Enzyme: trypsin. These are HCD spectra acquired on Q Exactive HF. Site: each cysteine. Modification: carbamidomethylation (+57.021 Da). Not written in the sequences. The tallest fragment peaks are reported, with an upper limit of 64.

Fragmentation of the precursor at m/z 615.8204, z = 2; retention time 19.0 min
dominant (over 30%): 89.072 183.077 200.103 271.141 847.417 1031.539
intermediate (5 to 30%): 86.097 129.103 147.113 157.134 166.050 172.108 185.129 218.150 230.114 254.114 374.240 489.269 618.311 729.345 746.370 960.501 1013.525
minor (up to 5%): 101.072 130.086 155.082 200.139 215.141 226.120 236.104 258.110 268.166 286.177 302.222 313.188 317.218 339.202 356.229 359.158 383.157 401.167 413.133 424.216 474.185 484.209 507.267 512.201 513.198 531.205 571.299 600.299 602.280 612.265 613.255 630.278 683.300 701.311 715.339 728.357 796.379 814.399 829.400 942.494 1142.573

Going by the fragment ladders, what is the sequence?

The precursor is at m/z 615.8204, its charge is 2+, and its neutral mass is 1229.626 Da.

Stepping through the y ions from the C-terminus, beginning from water plus a proton (19.018):
y1 147.113: +128.095 = K
y2 218.150: +71.037 = A
y3 317.218: +99.068 = V
y4 374.240: +57.022 = G
y5 489.269: +115.029 = D
y6 618.311: +129.042 = E
y7 746.370: +128.059 = Q
y8 847.417: +101.047 = T
y9 960.501: +113.084 = L/I
y10 1031.539: +71.038 = A
Gap between the last y ion and the whole peptide (MH+): 199.09 = a gap, perhaps A + Q

Here is the b series, read from the N-terminus and starting from a proton (1.007):
b2 200.103: +199.096 = a gap, perhaps A + Q
b3 271.141: +71.038 = A

From these steps alone: [gap 199.096]ALTQEDGVAK. L stands for leucine or isoleucine, which have the same mass.

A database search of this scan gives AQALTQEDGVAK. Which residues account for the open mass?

The gap of 199.096 is AQ, calculated 199.096.
The whole peptide comes to 1229.625 Da, against 1229.626 measured.

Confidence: confident, 99%
Assignments:
86.097 imm(L/I)
101.072 imm(Q)
129.103 y1-H2O
130.086 y1-NH3
147.113 y1
157.134 AL-CO internal
172.108 a2
183.077 b2-NH3
185.129 AL internal
200.103 b2
200.139 y2-H2O
215.141 LT internal
218.150 y2
230.114 TQ internal
254.114 b3-NH3
258.110 QE internal
268.166 ALT-H2O internal
271.141 b3
286.177 ALT internal
313.188 QAL internal
317.218 y3
356.229 y4-H2O
359.158 TQE internal
374.240 y4
401.167 EDGV internal
424.216 y8++
474.185 TQED internal
489.269 y5
507.267 y10-H2O++
571.299 y11-H2O++
600.299 y6-H2O
618.311 y6
728.357 y7-H2O
729.345 y7-NH3
746.370 y7
829.400 y8-H2O
847.417 y8
942.494 y9-H2O
960.501 y9
1013.525 y10-H2O
1031.539 y10
1142.573 y11-NH3